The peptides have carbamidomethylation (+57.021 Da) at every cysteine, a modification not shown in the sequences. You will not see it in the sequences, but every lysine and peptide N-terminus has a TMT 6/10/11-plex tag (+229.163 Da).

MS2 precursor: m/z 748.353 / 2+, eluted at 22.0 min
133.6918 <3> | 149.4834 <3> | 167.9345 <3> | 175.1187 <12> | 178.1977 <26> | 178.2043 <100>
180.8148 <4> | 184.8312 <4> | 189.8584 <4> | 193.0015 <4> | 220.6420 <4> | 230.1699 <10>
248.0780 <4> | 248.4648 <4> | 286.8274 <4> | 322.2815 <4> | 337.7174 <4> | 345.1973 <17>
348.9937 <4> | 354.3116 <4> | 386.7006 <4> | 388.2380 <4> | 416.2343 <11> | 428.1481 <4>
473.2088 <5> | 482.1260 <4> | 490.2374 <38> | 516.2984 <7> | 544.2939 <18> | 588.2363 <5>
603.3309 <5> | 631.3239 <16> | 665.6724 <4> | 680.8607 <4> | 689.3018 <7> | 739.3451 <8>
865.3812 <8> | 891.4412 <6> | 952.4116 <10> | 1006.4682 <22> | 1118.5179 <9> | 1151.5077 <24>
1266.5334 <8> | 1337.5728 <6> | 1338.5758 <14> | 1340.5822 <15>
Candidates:
- DAQSPYDNSNR | confident, 99%
Molecular formula: C58[13C]4H95N18[15N]O24
Calculated monoisotopic mass: 1494.6902 Da
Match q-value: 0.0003
Protein match: Interleukin-6 receptor subunit alpha (Il6ra, P22272)
Order not fixed by the main ion series: P5-Y6, N8-N10
Peak assignments: {"175.12": "y1", "230.17": "intact tag", "345.20": "b1", "388.24": "a2", "416.23": "b2", "473.21": "y4-NH3", "490.24": "y4", "516.30": "a3", "544.29": "b3", "588.24": "y5-NH3", "603.33": "a4", "631.32": "b4", "739.35": "prec-H2O 2+", "865.38": "y7", "891.44": "b6", "952.41": "y8", "1006.47": "b7", "1151.51": "y10"}

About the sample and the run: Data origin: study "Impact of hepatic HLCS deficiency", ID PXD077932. The biological material was derived from Mus musculus. Sample details: run type: fraction series; material: liver; genotype: Hlcs floxed; time: 24 h fasted; tmt mix: eGFP-injected control and iCre-injected Hlcs liver knockout; fraction: 16. Proteins were proteolysed with trypsin. Setup: Orbitrap Fusion Lumos, HCD.